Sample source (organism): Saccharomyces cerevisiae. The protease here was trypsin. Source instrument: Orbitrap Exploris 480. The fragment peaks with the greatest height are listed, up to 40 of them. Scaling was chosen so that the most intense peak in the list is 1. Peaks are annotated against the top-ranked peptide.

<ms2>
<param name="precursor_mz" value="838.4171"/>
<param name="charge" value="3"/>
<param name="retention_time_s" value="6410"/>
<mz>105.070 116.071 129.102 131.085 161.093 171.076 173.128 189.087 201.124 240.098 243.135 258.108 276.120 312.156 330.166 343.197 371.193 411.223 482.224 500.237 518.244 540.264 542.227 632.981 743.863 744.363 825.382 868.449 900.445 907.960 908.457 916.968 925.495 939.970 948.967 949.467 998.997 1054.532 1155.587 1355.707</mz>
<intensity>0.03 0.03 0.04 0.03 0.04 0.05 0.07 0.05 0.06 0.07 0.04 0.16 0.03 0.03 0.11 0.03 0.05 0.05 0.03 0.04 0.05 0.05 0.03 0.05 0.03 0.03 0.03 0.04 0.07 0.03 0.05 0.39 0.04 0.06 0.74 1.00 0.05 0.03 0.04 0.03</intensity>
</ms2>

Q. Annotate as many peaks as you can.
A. 949.47 [y17^2 M+1], 948.97 [y17^2], 916.97 [y17-64^2], 258.11 [b3-18], 330.17 [internal SIE], 900.45 [y16^2], 173.13 [internal SI-28], 201.12 [internal SI], 939.97 [y17-18^2], 411.22 [y3], 171.08 [b2-18], 371.19 [b4-18], 540.26 [y4], 518.24 [b5], 189.09 [b2], 1155.59 [y10], 500.24 [b5-18], 161.09 [a2], 129.10 [y1-18], 243.14 [internal IE], 925.50 [y8], 1355.71 [y12], 276.12 [b3], 1054.53 [y9], 116.07 [y2-17^2], 542.23 [internal PPM(ox)AE], 312.16 [internal SIE-18]

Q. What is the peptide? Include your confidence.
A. STSIEVPPM(ox)AESLTEGSLKEYTK
Match probability: 0.99